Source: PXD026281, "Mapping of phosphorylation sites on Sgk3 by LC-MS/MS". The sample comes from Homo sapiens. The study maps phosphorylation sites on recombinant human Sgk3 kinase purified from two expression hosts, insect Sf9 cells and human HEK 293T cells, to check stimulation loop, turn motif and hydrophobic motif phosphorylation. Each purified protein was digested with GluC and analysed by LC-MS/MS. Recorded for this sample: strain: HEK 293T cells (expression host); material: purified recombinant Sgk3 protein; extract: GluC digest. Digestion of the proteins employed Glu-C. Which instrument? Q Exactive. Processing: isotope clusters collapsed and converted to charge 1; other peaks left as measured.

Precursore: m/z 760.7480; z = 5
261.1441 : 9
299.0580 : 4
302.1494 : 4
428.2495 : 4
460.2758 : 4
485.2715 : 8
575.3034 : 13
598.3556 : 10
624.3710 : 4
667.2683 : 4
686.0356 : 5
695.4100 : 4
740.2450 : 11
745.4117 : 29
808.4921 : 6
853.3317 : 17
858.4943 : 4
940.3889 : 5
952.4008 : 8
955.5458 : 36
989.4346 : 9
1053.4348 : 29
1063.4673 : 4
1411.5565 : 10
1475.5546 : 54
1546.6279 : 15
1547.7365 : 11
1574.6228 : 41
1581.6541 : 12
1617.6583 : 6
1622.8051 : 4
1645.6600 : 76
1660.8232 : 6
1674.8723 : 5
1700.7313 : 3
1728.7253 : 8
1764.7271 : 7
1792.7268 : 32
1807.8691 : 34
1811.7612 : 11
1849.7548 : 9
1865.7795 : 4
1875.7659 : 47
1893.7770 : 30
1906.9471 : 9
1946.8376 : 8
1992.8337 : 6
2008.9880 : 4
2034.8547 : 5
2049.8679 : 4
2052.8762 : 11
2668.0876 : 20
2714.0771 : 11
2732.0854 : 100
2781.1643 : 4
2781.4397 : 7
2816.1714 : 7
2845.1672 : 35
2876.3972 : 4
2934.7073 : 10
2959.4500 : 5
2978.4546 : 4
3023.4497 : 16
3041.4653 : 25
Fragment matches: 261.14 (y2); 428.25 (int. IDKA); 460.28 (y4); 575.30 (y5); 624.37 (int. PIGIDK); 745.41 (y7); 858.49 (y8); 955.55 (y9); 989.43 (b9-CH4SO); 1053.43 (b9); 1411.56 (b12-CH4SO); 1475.55 (b12); 1546.63 (a13); 1574.62 (b13); 1581.65 (b14-CH4SO); 1617.66 (a14); 1645.66 (b14); 1728.73 (b15-CH4SO); 1764.73 (a15); 1792.73 (b15); 1807.87 (y17); 1865.78 (a16); 1875.77 (b16-H2O); 1893.78 (b16); 1906.95 (y18); 1992.83 (b17); 2049.87 (b18); 2668.09 (b24-CH4SO); 2714.08 (b24-H2O); 2732.09 (b24); 2781.16 (b25-CH4SO); 2845.17 (b25)
First choice: GRC(cam)GGRM(ox)FDC(triox)RDVAFTVGEGEDHDIPIGIDKALE
Estimated confidence: 0.35